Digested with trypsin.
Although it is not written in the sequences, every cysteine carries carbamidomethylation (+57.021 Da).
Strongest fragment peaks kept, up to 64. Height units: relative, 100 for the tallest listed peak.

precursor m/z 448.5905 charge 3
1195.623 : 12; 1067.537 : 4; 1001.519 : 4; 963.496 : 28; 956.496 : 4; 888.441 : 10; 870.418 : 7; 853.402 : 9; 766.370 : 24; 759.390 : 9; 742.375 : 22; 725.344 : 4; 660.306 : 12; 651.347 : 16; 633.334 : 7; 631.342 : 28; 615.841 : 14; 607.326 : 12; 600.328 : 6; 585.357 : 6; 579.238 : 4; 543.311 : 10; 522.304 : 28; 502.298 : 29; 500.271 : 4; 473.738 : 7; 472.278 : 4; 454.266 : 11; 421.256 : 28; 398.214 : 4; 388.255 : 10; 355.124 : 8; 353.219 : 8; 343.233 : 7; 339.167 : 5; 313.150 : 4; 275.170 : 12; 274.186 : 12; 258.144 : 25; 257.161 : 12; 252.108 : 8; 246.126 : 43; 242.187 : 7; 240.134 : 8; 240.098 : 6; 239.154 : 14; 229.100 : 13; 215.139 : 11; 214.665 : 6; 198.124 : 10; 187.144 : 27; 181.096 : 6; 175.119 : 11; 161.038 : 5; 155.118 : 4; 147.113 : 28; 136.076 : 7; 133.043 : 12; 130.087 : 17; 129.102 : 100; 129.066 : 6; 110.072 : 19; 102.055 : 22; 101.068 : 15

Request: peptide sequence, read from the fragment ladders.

For precursor m/z 448.5905 and charge 3+: neutral mass 1342.750 Da.

y ladder (C-terminus first), start = water + proton (19.018):
y1 147.113: +128.095 = K
y2 275.170: +128.057 = Q
y3 388.255: +113.085 = L/I
y4 502.298: +114.043 = N
y5 631.342: +129.044 = E
y6 759.390: +128.048 = Q
y7 888.441: +129.051 = E
y8 1001.519: +113.078 = L/I
Taking the last y ion from MH+ leaves 342.24 = an unassigned stretch

b ions read from the N-terminal end; the starting point is a proton (1.007):
b2 242.187: +241.180 = perhaps K + L/I (order unknown)
b3 343.233: +101.046 = T
b5 585.357: +242.124 = perhaps E + L/I, or K + N (order unknown)
b ion 956.496: +371.139 = an unassigned stretch
Going from the last b ion to the whole peptide (MH+ minus water): 369.25 = an unassigned stretch

Combined: (241.180 Da)TLEQENLQK. These steps give only the mass of each gap. Each L may be isoleucine.

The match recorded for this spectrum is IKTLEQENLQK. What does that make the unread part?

The gap of 241.180 is IK, calculated 241.179.
Its calculated mass is 1342.746 Da, and the precursor gives 1342.750.

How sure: 99%
Matched peaks:
129.102	y1-H2O+
502.298	y4+
147.113	y1+
631.342	y5+
258.144	y2-NH3+
102.055	immonium E
742.375	y6-NH3+
130.087	y1-NH3+
615.841	y10++
607.326	y10-NH3++
257.161	y2-H2O+
275.170	y2+
888.441	y7+
388.255	y3+
759.390	y6+
242.187	b2+
870.418	y7-H2O+
343.233	b3+
585.357	b5+
1001.519	y8+
472.278	internal KTLE
956.496	b8+